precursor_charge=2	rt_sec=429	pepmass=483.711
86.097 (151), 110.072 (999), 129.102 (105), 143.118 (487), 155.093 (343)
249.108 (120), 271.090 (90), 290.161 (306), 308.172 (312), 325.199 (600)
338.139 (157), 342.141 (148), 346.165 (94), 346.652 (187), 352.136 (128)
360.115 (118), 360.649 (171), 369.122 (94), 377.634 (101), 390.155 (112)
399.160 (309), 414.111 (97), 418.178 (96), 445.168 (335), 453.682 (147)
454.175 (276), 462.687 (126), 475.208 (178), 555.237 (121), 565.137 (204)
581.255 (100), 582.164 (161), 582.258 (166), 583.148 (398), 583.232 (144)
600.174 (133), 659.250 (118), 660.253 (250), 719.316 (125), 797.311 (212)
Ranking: no reliable match

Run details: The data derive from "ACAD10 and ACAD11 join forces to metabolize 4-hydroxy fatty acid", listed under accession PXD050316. The sample originates from Homo sapiens. Digestion was done with Glu-C. Instrument: Orbitrap Fusion Lumos, HCD.